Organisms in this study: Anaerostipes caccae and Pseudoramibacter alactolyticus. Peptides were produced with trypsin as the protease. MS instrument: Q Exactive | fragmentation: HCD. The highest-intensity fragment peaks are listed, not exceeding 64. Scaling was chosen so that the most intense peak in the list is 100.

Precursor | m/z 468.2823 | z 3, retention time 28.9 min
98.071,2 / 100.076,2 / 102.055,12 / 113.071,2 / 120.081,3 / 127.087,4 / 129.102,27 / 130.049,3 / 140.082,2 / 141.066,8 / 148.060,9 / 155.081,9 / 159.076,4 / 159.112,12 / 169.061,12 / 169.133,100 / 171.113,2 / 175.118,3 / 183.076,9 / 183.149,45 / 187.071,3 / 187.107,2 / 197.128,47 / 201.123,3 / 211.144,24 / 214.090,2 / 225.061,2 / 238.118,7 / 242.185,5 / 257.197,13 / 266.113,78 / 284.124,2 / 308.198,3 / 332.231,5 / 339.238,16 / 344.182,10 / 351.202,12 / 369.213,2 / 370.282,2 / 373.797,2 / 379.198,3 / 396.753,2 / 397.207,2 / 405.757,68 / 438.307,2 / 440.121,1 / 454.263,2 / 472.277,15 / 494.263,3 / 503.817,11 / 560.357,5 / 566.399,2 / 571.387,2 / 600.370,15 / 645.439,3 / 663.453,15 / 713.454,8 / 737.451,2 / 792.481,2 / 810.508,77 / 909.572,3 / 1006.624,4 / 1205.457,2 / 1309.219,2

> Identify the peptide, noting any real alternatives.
{"EGPLPVPLKKPVE": "99%"}

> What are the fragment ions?
PV-CO internal = 169.133; b3-H2O = 266.113; y7 = 810.508; y7 2+ = 405.757; PV internal = 197.128; PL-CO internal = 183.149; PL internal = 211.144; PLK internal = 339.238; y4 = 472.277; PVPLKK internal = 663.453; y5 = 600.370; KK internal = 257.197; a1 = 102.055; b2-H2O = 169.061; y9 2+ = 503.817; y3 = 344.182; y1 = 148.060; GP internal = 155.081; y6 = 713.454; LK internal = 242.185; y10 2+ = 560.357; GP-CO internal = 127.087; a2 = 159.076; y9 = 1006.624; b5 = 494.263; b2 = 187.071; PLP internal = 308.198; b4-H2O = 379.198; y8 = 909.572; y1-H2O = 130.049; a4 = 369.213; LKK internal = 370.282; VPLK internal = 438.307; y7-H2O 2+ = 396.753; y4-H2O = 454.263; b4 = 397.207; b3 = 284.124